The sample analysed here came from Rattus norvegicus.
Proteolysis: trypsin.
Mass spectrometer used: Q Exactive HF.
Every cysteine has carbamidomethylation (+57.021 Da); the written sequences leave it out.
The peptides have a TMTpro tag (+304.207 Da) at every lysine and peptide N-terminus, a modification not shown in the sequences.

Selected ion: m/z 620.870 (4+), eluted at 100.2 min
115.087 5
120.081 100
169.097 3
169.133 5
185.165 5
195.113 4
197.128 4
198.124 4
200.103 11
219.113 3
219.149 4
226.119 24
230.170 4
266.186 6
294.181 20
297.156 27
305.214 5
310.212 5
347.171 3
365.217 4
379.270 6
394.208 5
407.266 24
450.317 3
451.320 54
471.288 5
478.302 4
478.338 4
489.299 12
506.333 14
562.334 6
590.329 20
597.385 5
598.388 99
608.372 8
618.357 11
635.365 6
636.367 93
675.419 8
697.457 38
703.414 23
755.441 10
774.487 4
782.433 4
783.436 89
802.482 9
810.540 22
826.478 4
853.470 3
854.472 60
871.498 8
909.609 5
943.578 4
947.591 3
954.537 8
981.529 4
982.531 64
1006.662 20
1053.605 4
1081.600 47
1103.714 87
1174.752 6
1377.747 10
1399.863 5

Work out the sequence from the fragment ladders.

The precursor at m/z 620.870, charge 4+, has a neutral mass of 2479.451 Da.

y series read C-terminus first; origin at water plus a proton (19.018):
y1 451.320: +432.302 = K(+304.21)
y2 598.388: +147.068 = F
y3 697.457: +99.069 = V
y4 810.540: +113.083 = L/I
y5 909.609: +99.069 = V
y6 1006.662: +97.053 = P
y7 1103.714: +97.052 = P
y8 1174.752: +71.038 = A
y10 1399.863: +225.111 = possibly P + Q
From the final y ion to the whole peptide (MH+): 1080.60 = a gap (residues unknown)

Series: b; read from: N-terminus; start: a proton (1.007):
b2 489.299: +488.292 = possibly P + S, after taking off the terminal +304.21
b3 636.367: +147.068 = F
b4 783.436: +147.069 = F
b5 854.472: +71.036 = A
b6 982.531: +128.059 = Q
b7 1081.600: +99.069 = V
b(n) 1377.747: +296.147 = a gap (residues unknown)

That gives <gap 488.292>FFAQV<gap 225.111>APPVLVFK; these steps do not settle the rest. L is written for L/I.

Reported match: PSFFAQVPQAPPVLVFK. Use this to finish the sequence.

[+304.2071]-PS accounts for the 488.292 gap (calc. 488.292).
PQ accounts for the 225.111 gap (calc. 225.111).
Whole peptide: calculated 2479.449 Da, measured 2479.451.

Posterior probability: 99%
Fragment ions:
* 120.081 = imm. F
* 598.388 = y2
* 636.367 = b3
* 783.436 = b4
* 1103.714 = y7
* 982.531 = b6
* 854.472 = b5
* 451.320 = y1
* 1081.600 = b7
* 697.457 = y3
* 297.156 = int. PQA
* 407.266 = int. PPVL
* 226.119 = int. PQ
* 810.540 = y4
* 590.329 = int. PQAPPV
* 294.181 = int. PPV
* 1006.662 = y6
* 506.333 = int. PPVLV
* 489.299 = b2
* 618.357 = b3-H2O
* 200.103 = int. AQ
* 1377.747 = b10
* 755.441 = a4
* 954.537 = a6
* 608.372 = a3
* 1174.752 = y8
* 394.208 = int. PQAP
* 305.214 = tag ion
* 1399.863 = y10
* 909.609 = y5
* 310.212 = int. PVL
* 169.133 = int. VP-CO
* 471.288 = b2-H2O
* 365.217 = int. APPV
* 197.128 = int. VP
* 1053.605 = a7
* 198.124 = int. PQ-CO
* 195.113 = int. PP
* 826.478 = a5
* 347.171 = int. FAQ
* 169.097 = int. AP
* 219.113 = int. FA